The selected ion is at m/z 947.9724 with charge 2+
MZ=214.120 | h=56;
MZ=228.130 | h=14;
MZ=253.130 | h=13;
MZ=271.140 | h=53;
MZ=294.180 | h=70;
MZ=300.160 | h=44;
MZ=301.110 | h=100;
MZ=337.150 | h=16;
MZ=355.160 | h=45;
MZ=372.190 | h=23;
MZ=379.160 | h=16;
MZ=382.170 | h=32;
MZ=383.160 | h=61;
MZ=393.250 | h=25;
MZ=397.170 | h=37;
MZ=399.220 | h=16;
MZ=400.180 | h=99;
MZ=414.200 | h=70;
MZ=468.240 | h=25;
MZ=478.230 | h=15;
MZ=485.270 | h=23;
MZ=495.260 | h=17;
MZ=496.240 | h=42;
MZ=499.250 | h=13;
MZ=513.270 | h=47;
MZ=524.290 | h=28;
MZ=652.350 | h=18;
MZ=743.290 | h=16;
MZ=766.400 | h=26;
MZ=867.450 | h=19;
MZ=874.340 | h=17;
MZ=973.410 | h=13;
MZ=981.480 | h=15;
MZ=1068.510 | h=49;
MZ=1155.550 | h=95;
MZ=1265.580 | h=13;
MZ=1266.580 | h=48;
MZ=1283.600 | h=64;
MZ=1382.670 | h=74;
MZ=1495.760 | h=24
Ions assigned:
y(2): 294.180
y(3): 393.250
y(4): 524.290
y(5): 652.350
y(6): 766.400
y(7): 867.450
y(8): 981.480
y(9): 1068.510
y(10): 1155.550
y(11): 1283.600
y(12): 1382.670
y(13): 1495.760
b(2): 214.120
b(3): 271.140
b(4): 400.180
b(5): 513.270
y(11)-H2O: 1265.580
y(11)-NH3: 1266.580
b(3)-H2O: 253.130
b(4)-H2O: 382.170
b(4)-NH3: 383.160
b(5)-H2O: 495.260
b(5)-NH3: 496.240
a(4): 372.190
a(5): 485.270
internal-NGEI: 414.200
Leading candidate: VNGEIVQSSNTNQMVFK, near certain
Explained intensity: 74% | Backbone bonds with an ion: 14 of 16 | Protein: Oxaloacetate tautomerase Fahd2a, mitochondrial (Fahd2a, B2RYW9) | Taxon: Rattus norvegicus | Neutral mass: 1893.930 Da

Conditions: The sample was sourced from Rattus norvegicus. Protein digestion was performed with trypsin. Measured on Q Exactive HF-X.